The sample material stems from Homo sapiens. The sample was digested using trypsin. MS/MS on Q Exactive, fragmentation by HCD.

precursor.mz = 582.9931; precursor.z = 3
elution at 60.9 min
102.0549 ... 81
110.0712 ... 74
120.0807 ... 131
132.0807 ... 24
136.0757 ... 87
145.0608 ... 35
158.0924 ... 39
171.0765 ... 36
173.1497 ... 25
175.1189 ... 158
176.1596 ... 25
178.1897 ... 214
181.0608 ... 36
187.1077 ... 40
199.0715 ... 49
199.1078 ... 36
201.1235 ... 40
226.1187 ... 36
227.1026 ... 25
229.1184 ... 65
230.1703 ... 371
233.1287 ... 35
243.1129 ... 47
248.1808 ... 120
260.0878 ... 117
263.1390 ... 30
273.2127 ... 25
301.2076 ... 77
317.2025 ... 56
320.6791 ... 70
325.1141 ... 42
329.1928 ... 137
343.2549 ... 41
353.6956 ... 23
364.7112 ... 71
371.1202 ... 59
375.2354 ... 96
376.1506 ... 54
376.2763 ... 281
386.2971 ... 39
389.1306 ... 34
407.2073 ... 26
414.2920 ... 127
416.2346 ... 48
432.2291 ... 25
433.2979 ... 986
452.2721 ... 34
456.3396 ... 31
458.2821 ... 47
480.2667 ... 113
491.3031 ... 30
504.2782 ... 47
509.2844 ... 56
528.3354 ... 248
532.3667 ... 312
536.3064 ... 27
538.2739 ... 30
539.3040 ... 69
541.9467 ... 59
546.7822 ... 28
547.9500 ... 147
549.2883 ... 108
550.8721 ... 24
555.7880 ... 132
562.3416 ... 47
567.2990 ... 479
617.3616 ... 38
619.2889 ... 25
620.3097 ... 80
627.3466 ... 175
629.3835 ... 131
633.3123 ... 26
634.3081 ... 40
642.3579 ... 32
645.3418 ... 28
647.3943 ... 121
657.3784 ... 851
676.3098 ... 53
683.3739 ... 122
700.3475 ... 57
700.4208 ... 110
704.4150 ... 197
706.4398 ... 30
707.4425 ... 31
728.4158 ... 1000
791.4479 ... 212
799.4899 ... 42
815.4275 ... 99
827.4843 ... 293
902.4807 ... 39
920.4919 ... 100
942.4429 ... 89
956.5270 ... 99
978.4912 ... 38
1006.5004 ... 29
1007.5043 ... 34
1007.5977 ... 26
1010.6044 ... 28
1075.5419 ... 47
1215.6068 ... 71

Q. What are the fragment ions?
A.
376.28	y1
433.30	y2
532.37	y3
647.39	y4
704.42	y5
791.45	y6
920.49	y7
301.21	b1
414.29	b2
528.34	b3
657.38	b4
728.42	b5
827.48	b6
956.53	b7
1215.61	b10
629.38	y4-H2O
902.48	y7-H2O
273.21	a1
386.30	a2
700.42	a5
799.49	a6
145.06	SG internal
201.12	VE-CO internal
229.12	VE internal
260.09	SGD internal
389.13	ESGD internal
102.05	immonium E
230.17	intact tag

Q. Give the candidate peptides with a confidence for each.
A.
* [+229.1629]-AINEAVESGDVGK[+229.1629] (99%)

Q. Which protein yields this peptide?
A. Ras GTPase-activating-like protein IQGAP1 (IQGAP1, P46940), residues 629 to 641.